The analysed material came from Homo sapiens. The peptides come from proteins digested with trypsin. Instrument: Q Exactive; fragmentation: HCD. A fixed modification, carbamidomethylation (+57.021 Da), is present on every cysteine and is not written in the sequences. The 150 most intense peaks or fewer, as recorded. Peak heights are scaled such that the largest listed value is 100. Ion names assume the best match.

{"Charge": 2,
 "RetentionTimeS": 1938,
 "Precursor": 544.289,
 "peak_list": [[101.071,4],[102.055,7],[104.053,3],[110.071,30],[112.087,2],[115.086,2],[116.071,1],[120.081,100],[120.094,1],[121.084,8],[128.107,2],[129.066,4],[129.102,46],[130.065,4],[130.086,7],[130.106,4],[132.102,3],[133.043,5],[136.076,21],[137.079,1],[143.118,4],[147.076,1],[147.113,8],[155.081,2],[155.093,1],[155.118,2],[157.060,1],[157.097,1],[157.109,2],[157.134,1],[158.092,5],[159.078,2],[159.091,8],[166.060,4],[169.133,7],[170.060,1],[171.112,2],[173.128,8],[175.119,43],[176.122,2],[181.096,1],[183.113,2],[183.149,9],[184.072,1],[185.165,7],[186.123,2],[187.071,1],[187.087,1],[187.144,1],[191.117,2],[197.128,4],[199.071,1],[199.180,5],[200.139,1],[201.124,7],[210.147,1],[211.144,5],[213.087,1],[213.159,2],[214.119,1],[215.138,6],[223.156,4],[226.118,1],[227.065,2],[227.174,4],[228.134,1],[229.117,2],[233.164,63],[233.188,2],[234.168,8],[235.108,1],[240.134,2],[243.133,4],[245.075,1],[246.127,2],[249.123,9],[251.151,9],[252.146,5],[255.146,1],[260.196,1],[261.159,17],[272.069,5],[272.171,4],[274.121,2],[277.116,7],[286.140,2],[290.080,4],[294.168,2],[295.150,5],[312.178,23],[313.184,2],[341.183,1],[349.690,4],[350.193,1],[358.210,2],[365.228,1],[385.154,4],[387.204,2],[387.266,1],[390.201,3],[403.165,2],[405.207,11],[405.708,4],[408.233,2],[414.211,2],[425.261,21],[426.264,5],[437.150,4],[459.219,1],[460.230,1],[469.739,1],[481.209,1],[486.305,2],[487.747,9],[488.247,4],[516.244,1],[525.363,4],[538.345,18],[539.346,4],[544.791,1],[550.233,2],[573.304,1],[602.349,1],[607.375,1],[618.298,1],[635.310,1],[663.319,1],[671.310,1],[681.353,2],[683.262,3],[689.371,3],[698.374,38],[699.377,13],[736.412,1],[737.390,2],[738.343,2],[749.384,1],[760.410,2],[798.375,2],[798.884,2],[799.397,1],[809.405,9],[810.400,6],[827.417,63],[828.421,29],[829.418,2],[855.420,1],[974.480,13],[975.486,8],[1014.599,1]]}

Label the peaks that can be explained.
{"175.12": "y1", "312.18": "y2", "425.26": "y3", "538.35": "y4", "698.37": "y5", "349.69": "y5(2+)", "827.42": "y6", "414.21": "y6(2+)", "974.48": "y7", "487.75": "y7(2+)", "261.16": "b2", "390.20": "b3", "550.23": "b4", "663.32": "b5", "157.11": "y1-H2O", "158.09": "y1-NH3", "294.17": "y2-H2O", "295.15": "y2-NH3", "408.23": "y3-NH3", "681.35": "y5-NH3", "341.18": "y5-NH3(2+)", "233.16": "a2", "199.18": "int. LL-CO", "223.16": "int. LH-CO", "227.17": "int. LL", "246.13": "int. CL-CO", "249.12": "int. FQ[Deamidated]-CO", "251.15": "int. LH", "274.12": "int. CL", "277.12": "int. FQ[Deamidated]", "290.08": "int. Q[Deamidated]C", "387.20": "int. CLL", "403.17": "int. Q[Deamidated]CL", "437.15": "int. FQ[Deamidated]C", "516.24": "int. Q[Deamidated]CLL", "110.07": "immonium H", "112.09": "immonium R-NH3", "120.08": "immonium F", "133.04": "immonium C(cam)", "121.08": "immonium F+i", "176.12": "y1+i", "234.17": "a2+i", "313.18": "y2+i", "350.19": "y5(2+)+i", "426.26": "y3+i", "488.25": "y7(2+)+i", "539.35": "y4+i", "699.38": "y5+i", "828.42": "y6+i", "829.42": "y6+2i", "975.49": "y7+i"}

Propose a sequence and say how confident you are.
LFQ[Deamidated]CLLHR - 99%

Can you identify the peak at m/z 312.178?
It is y2 at m/z 312.178: the last 2 residues (HR), charge 1+.